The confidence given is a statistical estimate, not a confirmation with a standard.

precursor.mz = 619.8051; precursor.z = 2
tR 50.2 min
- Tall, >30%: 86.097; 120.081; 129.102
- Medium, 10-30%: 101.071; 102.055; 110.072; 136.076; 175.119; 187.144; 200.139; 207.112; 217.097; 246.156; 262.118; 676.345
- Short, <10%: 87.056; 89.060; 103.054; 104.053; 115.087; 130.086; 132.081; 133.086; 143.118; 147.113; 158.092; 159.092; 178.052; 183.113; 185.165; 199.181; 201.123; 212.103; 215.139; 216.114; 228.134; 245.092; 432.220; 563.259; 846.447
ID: FNMGLLMGEAR [very high]
Modifications: none | Monoisotopic mass: 1237.5947 Da | Precursor mass error: +0.7 ppm | Backbone bonds with an ion: 7 of 10 | Residues the ladder does not order: F1-N2, G4-L5, G8-E9
Peak identities: 86.097 = imm L/I; 87.056 = imm N; 102.055 = imm E; 104.053 = imm M; 120.081 = imm F; 158.092 = y1-NH3+; 175.119 = y1+; 245.092 = b2-NH3+; 246.156 = y2+; 262.118 = b2+; 432.220 = y4+; 563.259 = b5+; 676.345 = b6+; 846.447 = y8+

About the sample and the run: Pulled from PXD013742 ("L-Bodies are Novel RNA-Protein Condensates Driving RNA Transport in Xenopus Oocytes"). Sample: Xenopus laevis. Sample conditions: material: oocyte lysate, cross-linked, size-exclusion void-volume fractions; time: stage II oocyte. Proteins were digested with trypsin. Note that the instrument was Q Exactive.